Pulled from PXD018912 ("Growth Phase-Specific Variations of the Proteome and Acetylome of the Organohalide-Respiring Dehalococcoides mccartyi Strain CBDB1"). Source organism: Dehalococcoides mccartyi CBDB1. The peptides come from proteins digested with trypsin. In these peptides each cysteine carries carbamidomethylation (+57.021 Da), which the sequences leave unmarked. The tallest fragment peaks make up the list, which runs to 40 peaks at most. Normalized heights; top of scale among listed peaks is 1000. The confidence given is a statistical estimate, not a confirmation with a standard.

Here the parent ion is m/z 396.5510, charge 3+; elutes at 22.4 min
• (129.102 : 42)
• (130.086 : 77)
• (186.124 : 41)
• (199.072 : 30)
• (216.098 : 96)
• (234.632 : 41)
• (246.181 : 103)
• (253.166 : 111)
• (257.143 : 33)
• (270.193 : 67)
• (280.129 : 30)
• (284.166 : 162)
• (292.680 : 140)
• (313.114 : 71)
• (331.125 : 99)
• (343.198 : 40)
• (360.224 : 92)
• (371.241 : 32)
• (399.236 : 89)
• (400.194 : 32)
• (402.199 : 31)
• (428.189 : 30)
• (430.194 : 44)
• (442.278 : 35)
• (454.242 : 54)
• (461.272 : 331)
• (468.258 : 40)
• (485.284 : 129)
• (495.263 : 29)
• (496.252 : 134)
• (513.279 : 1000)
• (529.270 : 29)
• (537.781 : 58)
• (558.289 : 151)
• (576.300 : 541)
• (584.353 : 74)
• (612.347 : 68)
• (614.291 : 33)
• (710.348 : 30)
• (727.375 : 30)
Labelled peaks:
ion	m/z
y2 +VK	246.181
y3 +N	360.224
y4 +T	461.272
y5 +D	576.300
y9 2+	537.781
b2 +IR	270.193
b3 +E	399.236
b4 +N	513.279
b4 2+	257.143
b5 +V	612.347
b6 +D	727.375
y1-H2O	129.102
y1-NH3	130.086
y3-NH3	343.198
y5-H2O	558.289
y9-NH3 2+	529.270
b2-NH3	253.166
b4-H2O	495.263
b4-NH3	496.252
b6-NH3	710.348
a3	371.241
a4	485.284
a5	584.353
int. TN	216.098
int. DTN-H2O	313.114
int. DTN	331.125
int. REN	400.194
int. NVDT	430.194
First choice: IRENVDTNVK
Assignment confidence: confident
Other contenders: -
Calculated mass: 1186.6306 Da; Precursor mass error: +0.5 ppm; Matched intensity: 84%; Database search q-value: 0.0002; Precursor neutral mass: 1186.631 Da; Residues whose order the peaks leave open: V9-K10